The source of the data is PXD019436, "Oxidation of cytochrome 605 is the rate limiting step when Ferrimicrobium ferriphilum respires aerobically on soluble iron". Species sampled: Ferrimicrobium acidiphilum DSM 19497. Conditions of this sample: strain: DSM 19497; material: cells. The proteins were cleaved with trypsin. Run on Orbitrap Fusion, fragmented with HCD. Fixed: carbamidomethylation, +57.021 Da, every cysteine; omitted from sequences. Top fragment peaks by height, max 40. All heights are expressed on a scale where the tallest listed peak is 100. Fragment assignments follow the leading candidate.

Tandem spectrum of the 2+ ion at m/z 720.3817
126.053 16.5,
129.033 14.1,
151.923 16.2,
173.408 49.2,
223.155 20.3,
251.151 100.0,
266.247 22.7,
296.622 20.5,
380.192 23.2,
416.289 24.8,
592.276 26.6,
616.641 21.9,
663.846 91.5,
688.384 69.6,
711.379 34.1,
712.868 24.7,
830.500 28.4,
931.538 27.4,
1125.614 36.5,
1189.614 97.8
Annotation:
223.155  a2
251.151  b2
380.192  b3
416.289  y4
592.276  b5-H2O
663.846  y12++
688.384  precursor-CH4SO++
711.379  precursor-H2O++
931.538  y9
1125.614  y11-CH4SO
1189.614  y11
Putative peptide: LHEETGM(ox)PIVVAK (prob. 0.90)
Theoretical neutral mass: 1438.7490 Da
Error: -0.1 ppm
Explained intensity: 72%
Backbone bonds with an ion: 5 of 12
From protein: Cell shape-determining protein MreB (mreB1, A0A0D8FY42)
Residues whose order the peaks leave open: T5-I9, V10-K13